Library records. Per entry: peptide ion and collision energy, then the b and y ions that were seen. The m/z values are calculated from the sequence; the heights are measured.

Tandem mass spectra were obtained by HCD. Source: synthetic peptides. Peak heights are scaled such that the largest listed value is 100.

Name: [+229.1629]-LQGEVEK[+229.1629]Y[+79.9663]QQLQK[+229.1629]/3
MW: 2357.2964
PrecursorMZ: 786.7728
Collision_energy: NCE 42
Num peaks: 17
343.254 75 b1
376.276 100 y1
471.313 41 b2
504.334 52 y2
528.334 17 b3
617.418 35 y3
621.877 15 b7^2+
657.377 55 b4
743.391 4 b8^2+
745.477 17 y4
756.445 23 b5
807.421 8 b9^2+
871.450 8 b10^2+
873.536 13 y5
885.488 23 b6
944.503 8 y11^2+
1116.565 7 y6

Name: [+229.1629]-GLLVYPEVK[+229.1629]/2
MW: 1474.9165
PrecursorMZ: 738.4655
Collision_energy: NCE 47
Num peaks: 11
287.192 60 b1
376.276 34 y1
400.276 100 b2
475.344 21 y2
513.360 96 b3
604.387 5 y3
612.428 38 b4
701.440 29 y4
775.492 7 b5
864.503 6 y5
1001.587 1 b7

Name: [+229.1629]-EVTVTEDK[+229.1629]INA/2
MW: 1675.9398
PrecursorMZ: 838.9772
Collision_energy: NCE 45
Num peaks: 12
204.098 2 y2
359.213 100 b1
458.281 35 b2
559.329 35 b3
658.397 11 b4
674.440 9 y4
680.890 1 b8^2+
759.445 5 b5
789.467 3 y5
888.488 3 b6
1003.515 9 b7
1019.557 1 y7

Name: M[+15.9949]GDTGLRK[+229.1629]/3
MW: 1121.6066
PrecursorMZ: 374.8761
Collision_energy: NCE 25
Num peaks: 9
205.064 4 b2
266.692 11 y2^2+
320.091 2 b3
323.234 21 y3^2+
351.745 67 y4^2+
376.276 10 y1
402.269 90 y5^2+
459.782 37 y6^2+
488.293 100 y7^2+

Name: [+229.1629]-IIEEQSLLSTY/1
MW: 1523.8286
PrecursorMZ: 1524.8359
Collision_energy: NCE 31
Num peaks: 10
343.254 30 b1
456.338 26 b2
585.381 39 b3
714.424 50 b4
842.482 62 b5
929.514 100 b6
1042.598 83 b7
1155.682 72 b8
1242.714 25 b9
1343.762 4 b10

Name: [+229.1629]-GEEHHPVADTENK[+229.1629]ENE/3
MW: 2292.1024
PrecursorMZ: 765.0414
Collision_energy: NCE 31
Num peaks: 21
341.672 4 b4^2+
410.201 96 b5^2+
416.234 7 b2
458.727 14 b6^2+
508.262 50 b7^2+
543.780 25 b8^2+
545.277 24 b3
601.294 43 b9^2+
651.817 5 b10^2+
682.336 100 b4
716.339 38 b11^2+
737.865 72 y11^2+
806.394 21 y12^2+
819.395 83 b5
862.447 15 y5
874.924 11 y13^2+
991.489 12 y6
1092.537 21 y7
1207.564 17 y8
1278.601 26 y9
1474.722 20 y11

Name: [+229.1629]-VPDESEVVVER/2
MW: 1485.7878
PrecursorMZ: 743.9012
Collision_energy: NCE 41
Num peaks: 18
175.119 100 y1
304.162 12 y2
329.239 92 b1
403.230 13 y3
426.291 1 b2
502.298 12 y4
541.318 22 b3
601.367 28 y5
670.361 12 b4
730.409 5 y6
757.393 11 b5
817.441 21 y7
886.436 40 b6
946.484 38 y8
985.504 15 b7
1061.511 8 y9
1084.572 4 b8
1158.564 48 y10